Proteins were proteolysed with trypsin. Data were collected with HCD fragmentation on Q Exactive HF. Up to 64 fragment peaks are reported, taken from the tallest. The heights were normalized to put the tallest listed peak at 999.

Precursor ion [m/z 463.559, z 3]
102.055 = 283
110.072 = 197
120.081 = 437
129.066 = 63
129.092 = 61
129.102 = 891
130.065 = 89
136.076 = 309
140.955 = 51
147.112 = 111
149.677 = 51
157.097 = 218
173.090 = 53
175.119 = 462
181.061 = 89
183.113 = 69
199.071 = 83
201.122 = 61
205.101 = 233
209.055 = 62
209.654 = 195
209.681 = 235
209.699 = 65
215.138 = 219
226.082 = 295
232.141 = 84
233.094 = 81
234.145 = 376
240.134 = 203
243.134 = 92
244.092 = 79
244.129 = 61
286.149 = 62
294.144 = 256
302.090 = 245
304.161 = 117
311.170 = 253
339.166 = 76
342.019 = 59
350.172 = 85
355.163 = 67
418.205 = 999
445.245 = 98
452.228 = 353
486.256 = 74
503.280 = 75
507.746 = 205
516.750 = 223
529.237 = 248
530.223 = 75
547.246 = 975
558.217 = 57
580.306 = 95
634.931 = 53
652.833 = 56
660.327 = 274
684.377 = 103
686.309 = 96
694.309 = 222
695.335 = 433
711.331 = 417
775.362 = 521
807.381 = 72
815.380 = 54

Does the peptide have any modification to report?
None.

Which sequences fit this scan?
- ENIEKDIENER (99%)

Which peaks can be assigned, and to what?
102.055 a1, 175.119 y1, 215.138 internal IE-CO, 226.082 b2-H2O, 243.134 internal IE, 244.092 b2, 244.129 internal KD, 286.149 y2-H2O, 304.161 y2, 339.166 b3-H2O, 418.205 y3, 452.228 y7++, 486.256 internal IEKD, 507.746 y8-H2O++, 516.750 y8++, 529.237 y4-H2O, 530.223 y4-NH3, 547.246 y4, 660.327 y5, 711.331 b6-H2O, 775.362 y6

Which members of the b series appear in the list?
b2.